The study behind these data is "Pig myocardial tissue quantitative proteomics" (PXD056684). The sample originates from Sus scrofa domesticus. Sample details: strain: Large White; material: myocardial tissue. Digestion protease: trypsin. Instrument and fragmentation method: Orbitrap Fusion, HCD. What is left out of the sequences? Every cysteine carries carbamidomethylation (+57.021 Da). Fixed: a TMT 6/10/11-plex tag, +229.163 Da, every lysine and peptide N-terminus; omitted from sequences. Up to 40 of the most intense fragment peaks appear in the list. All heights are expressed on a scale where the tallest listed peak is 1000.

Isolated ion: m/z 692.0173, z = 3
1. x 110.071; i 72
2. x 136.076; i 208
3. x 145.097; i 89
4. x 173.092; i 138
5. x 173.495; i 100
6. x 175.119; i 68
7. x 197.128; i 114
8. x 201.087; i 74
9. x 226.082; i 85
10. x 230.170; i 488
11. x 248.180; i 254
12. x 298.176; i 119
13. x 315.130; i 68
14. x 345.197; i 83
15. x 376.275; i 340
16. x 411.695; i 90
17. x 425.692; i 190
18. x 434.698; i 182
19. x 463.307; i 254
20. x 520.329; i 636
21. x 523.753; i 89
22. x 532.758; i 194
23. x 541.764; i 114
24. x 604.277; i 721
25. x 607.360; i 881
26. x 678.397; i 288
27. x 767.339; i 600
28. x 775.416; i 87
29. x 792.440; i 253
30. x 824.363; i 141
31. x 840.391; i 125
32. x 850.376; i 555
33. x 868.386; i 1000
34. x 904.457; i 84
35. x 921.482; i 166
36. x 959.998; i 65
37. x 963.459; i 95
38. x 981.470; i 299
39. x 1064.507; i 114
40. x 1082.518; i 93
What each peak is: 868.386 b6 | 607.360 y4 | 604.277 b4 | 520.329 y3 | 767.339 b5 | 850.376 b6-H2O | 230.170 whole tag | 376.275 y1 | 981.470 b7 | 678.397 y5 | 463.307 y2 | 792.440 y6 | 136.076 immonium Y | 921.482 y7 | 173.092 int. TA | 840.391 a6 | 1064.507 b8-H2O | 963.459 b7-H2O | 1082.518 b8 | 145.097 int. TA-CO | 775.416 y6-NH3 | 904.457 y7-NH3 | 345.197 b1 | 201.087 int. AE | 315.130 int. AEN
Peptide call: DSGDYTITAENASGSK
Assignment confidence: high, 99%
Other candidates: none
Molecular formula: C81[13C]8H142N20[15N]2O34 | Calculated monoisotopic mass: 2073.0268 Da | Precursor error: +1.6 ppm | Observed mass: 2073.030 Da | Order taken from the database: S2-D4